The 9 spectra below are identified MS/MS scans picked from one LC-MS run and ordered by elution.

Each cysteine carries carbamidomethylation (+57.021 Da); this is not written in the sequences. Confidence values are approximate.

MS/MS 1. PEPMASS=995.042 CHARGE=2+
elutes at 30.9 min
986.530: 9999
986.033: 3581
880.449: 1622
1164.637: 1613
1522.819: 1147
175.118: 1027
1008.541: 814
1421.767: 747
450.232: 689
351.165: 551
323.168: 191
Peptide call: QPAAVTGTVGVKPTYGTVSR, probability 0.90
Explained peaks: 175.118 = y1+, 880.449 = y8+, 1008.541 = y9+, 1164.637 = y11+, 1421.767 = y14+, 1522.819 = y15+, 351.165 = b4-NH3+, 450.232 = b5-NH3+, 986.033 = prec-H2O++, 986.530 = prec-NH3++

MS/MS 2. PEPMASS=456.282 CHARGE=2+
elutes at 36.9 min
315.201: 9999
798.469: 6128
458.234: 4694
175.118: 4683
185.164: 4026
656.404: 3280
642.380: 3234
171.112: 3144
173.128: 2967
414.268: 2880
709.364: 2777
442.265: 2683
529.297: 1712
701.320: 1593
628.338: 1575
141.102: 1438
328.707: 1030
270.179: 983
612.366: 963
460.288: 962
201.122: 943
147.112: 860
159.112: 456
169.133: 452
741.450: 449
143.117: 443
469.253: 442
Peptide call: IGVIDVPAK, probability 0.99
Explained peaks: 147.112 = y1+, 315.201 = y3+, 414.268 = y4+, 529.297 = y5+, 642.380 = y6+, 741.450 = y7+, 798.469 = y8+, 171.112 = b2+, 270.179 = b3+, 201.122 = y2-NH3+, 143.117 = a2+

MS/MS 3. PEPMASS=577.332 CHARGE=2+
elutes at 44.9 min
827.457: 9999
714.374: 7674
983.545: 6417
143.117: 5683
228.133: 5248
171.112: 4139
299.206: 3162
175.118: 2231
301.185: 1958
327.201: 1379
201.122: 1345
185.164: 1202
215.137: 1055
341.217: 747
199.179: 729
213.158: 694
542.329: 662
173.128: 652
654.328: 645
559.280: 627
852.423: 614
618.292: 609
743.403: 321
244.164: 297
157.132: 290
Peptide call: AVGVLGDLQGPK, probability 0.99
Explained peaks: 244.164 = y2+, 301.185 = y3+, 542.329 = y5+, 714.374 = y7+, 827.457 = y8+, 983.545 = y10+, 171.112 = b2+, 228.133 = b3+, 327.201 = b4+, 143.117 = a2+, 299.206 = a4+, 185.164 = int. VL-CO, 213.158 = int. VL

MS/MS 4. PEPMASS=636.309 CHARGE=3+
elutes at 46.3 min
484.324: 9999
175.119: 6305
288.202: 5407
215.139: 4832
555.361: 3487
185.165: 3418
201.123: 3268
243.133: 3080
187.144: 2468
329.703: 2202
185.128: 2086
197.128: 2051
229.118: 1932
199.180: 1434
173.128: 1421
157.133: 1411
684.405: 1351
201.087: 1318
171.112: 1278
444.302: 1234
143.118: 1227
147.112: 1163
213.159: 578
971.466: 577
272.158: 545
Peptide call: ELLSSQDYDGDEAPVIR, probability 0.90
Explained peaks: 175.119 = y1+, 288.202 = y2+, 484.324 = y4+, 555.361 = y5+, 684.405 = y6+, 243.133 = b2+, 215.139 = a2+, 173.128 = int. LS-CO, 185.165 = int. VI-CO, 197.128 = int. PV, 201.087 = int. EA, 201.123 = int. LS, 213.159 = int. VI

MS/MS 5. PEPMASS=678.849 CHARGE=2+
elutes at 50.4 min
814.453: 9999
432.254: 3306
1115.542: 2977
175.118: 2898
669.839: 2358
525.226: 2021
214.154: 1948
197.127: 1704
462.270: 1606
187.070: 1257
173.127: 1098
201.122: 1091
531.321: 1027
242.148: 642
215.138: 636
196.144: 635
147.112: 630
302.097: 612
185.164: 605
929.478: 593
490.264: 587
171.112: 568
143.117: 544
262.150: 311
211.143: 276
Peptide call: QLGEDPWVGISR, probability 0.99
Explained peaks: 175.118 = y1+, 262.150 = y2+, 432.254 = y4+, 531.321 = y5+, 814.453 = y7+, 929.478 = y8+, 1115.542 = y10+, 242.148 = b2+, 525.226 = b5-H2O+, 214.154 = a2+, 669.839 = prec-H2O++, 143.117 = int. LG-CO, 171.112 = int. LG, 173.127 = int. IS-CO, 187.070 = int. GE, 201.122 = int. IS, 302.097 = int. GED

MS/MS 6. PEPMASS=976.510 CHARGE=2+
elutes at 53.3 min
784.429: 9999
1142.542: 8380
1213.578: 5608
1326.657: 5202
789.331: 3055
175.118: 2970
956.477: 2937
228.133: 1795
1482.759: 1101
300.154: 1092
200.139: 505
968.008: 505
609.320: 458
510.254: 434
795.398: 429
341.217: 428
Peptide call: QVLEGVLAGEGDPEAVAAAR, probability 0.90
Explained peaks: 175.118 = y1+, 784.429 = y8+, 956.477 = y10+, 1142.542 = y12+, 1213.578 = y13+, 1326.657 = y14+, 1482.759 = y16+, 228.133 = b2+, 341.217 = b3+, 510.254 = b5-NH3+, 609.320 = b6-NH3+, 200.139 = a2+, 300.154 = int. LEG

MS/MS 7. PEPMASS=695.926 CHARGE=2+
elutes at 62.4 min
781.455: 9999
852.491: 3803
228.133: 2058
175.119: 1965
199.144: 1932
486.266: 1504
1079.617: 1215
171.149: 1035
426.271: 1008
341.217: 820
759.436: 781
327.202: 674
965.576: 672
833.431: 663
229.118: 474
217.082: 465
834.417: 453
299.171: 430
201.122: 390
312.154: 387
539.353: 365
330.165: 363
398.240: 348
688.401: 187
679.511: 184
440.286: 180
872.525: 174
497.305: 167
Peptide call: VVINLAPVVPVDR, probability 0.99
Explained peaks: 175.119 = y1+, 486.266 = y4+, 781.455 = y7+, 852.491 = y8+, 965.576 = y9+, 1079.617 = y10+, 199.144 = b2+, 426.271 = b4+, 539.353 = b5+, 171.149 = a2+, 228.133 = int. IN, 299.171 = int. NLA, 312.154 = int. PVD, 327.202 = int. VIN, 341.217 = int. INL, 440.286 = int. VINL

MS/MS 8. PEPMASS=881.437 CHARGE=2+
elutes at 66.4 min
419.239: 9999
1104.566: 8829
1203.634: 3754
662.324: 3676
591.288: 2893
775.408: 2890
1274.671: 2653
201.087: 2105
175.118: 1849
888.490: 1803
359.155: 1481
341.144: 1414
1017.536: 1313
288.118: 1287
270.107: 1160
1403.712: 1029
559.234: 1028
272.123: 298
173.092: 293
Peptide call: AESAEAVSELLAGDPFR, probability 0.99
Explained peaks: 175.118 = y1+, 419.239 = y3+, 591.288 = y5+, 662.324 = y6+, 775.408 = y7+, 888.490 = y8+, 1017.536 = y9+, 1104.566 = y10+, 1203.634 = y11+, 1274.671 = y12+, 1403.712 = y13+, 201.087 = b2+, 288.118 = b3+, 359.155 = b4+, 559.234 = b6+, 270.107 = b3-H2O+, 341.144 = b4-H2O+, 173.092 = a2+, 272.123 = int. AEA

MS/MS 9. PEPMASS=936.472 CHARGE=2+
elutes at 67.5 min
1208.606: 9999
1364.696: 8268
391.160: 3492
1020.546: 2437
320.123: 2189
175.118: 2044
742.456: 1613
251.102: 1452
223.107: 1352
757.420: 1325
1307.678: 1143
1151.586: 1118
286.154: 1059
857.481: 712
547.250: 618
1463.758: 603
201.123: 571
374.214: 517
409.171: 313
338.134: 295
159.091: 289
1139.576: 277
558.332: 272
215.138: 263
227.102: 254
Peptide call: SYSAVGVGMYDALALAGAR, probability 0.99
Explained peaks: 175.118 = y1+, 374.214 = y4+, 558.332 = y6+, 742.456 = y8+, 857.481 = y9+, 1020.546 = y10+, 1151.586 = y11+, 1208.606 = y12+, 1307.678 = y13+, 1364.696 = y14+, 1463.758 = y15+, 251.102 = b2+, 338.134 = b3+, 409.171 = b4+, 286.154 = y3-NH3+, 320.123 = b3-H2O+, 391.160 = b4-H2O+, 547.250 = b6-H2O+, 223.107 = a2+

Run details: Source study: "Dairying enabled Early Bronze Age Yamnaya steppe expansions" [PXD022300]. Ancient dental calculus from individuals of the western Eurasian steppe, from the Eneolithic to the Late Bronze Age, was analysed by shotgun palaeoproteomics. The aim was to detect dietary milk proteins and their animal source, and to test whether dairying began at the start of the Early Bronze Age. Each run is one individual's calculus extract. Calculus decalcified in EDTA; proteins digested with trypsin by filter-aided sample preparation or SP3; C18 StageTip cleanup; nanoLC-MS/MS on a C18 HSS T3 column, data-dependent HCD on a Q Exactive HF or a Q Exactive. Sample conditions: organism: Homo sapiens; material: dental calculus (ancient). The digesting enzyme was trypsin. The instrument used was Q Exactive HF.